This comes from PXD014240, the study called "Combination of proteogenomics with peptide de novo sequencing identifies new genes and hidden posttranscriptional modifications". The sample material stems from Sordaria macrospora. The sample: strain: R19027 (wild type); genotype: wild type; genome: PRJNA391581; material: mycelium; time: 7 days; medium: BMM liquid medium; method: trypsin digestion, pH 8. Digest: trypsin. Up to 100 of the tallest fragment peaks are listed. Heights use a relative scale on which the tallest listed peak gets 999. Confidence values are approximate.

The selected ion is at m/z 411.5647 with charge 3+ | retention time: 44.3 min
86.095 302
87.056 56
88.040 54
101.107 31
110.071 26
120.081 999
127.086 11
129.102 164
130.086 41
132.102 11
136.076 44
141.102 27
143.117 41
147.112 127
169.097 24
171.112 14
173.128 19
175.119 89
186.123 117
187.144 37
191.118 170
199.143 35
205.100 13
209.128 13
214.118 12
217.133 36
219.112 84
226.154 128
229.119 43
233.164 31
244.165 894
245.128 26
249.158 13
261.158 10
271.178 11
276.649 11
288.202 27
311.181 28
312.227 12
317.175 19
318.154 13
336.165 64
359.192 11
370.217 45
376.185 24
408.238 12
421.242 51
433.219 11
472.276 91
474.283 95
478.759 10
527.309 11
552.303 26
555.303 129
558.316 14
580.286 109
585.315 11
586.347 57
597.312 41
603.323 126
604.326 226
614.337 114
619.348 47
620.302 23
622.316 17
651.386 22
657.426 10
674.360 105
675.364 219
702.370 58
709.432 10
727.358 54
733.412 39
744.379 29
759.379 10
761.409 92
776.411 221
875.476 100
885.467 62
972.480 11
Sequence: NVRPFFLDPK (secure)
Calculated mass: 1231.6713 Da
Error: +0.8 ppm
Bonds covered: 7 of 9
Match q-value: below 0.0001
From protein: Lysophospholipid acyltransferase (SMACR_05367, A0A8S8ZQA6)
Protein positions: 401-410
Species: Sordaria macrospora
Observed mass: 1231.672 Da
Order taken from the database: N1-V2, P4-F5
Identified fragments:
y1	147.112
y2	244.165
y3	359.192
y4	472.276
y5	619.348
b2	214.118
b3	370.217
b5	614.337
b6	761.409
y1-H2O	129.102
y1-NH3	130.086
y2-H2O	226.154
b5-NH3	597.312
b6-NH3	744.379
a1	87.056
a2	186.123
a5	586.347
a6	733.412
internal-PF-CO	217.133
internal-LD	229.119
internal-FL-CO	233.164
internal-PF	245.128
internal-FL	261.158
internal-FLD	376.185
Imm-L/I	86.095
Imm-D	88.040
Imm-K	101.107
Imm-F	120.081